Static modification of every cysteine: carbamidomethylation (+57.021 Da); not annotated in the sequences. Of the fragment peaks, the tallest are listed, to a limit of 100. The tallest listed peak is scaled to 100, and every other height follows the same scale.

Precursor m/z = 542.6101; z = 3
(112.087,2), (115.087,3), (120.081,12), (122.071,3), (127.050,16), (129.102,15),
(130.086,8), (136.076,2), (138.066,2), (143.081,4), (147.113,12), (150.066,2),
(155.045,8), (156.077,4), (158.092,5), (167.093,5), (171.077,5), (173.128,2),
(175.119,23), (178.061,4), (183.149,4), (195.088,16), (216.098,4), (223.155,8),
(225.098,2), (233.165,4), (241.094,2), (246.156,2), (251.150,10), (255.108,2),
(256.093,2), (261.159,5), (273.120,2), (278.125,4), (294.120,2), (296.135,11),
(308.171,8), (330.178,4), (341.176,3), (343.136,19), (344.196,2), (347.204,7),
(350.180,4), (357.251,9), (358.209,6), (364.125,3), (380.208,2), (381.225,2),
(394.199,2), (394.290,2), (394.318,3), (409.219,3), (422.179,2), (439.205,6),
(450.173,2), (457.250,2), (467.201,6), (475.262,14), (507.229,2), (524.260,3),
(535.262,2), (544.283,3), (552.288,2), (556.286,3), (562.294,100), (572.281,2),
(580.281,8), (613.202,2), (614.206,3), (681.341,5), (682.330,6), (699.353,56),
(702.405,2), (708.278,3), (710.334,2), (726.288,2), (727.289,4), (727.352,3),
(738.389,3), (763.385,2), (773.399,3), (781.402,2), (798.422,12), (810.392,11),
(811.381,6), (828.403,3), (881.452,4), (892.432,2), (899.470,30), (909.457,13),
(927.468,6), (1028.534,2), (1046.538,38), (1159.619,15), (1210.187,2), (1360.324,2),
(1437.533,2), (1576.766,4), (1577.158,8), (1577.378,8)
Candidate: GNTGHLFTVHSQTAR
Confidence: 0.99
Modifications: none
Precursor mass error: +0.9 ppm
Intensity explained: 70%
Cleavages seen: 11 of 14
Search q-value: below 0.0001
Protein match: Putative collagen alpha-1(V) chain (G4V8A8)
Location: 1542-1556
Neutral mass: 1624.808 Da
Identified fragments:
ion	m/z
imm. R-17	112.087
imm. F	120.081
b2-17	155.045
y1-17	158.092
internal-GH-28	167.093
y1	175.119
internal-GH	195.088
internal-NT	216.098
internal-HL-28	223.155
b5-18(2+)	225.098
internal-LF-28	233.165
y2	246.156
internal-HL	251.150
b3-18	255.108
b3-17	256.093
internal-LF	261.159
b3	273.120
internal-TGH-18	278.125
internal-TGH	296.135
internal-GHL	308.171
y3-17	330.178
y6-18(2+)	341.176
y3	347.204
y6(2+)	350.180
internal-TGHL	409.219
a5	439.205
b5-17	450.173
y4-18	457.250
b5	467.201
y4	475.262
y5-18	544.283
a6	552.288
y5	562.294
b6	580.281
y6-18	681.341
y6-17	682.330
y6	699.353
b7	727.352
y7-17	781.402
y7	798.422
b8-18	810.392
b8	828.403
y8-18	881.452
y8	899.470
b9-18	909.457
b9	927.468
y9-18	1028.534
y9	1046.538
y10	1159.619

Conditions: Organism: Schistosoma mansoni. Sample conditions: material: esophageal fragment; time: adult, 45 days after mouse infection. Protein digestion was performed with trypsin.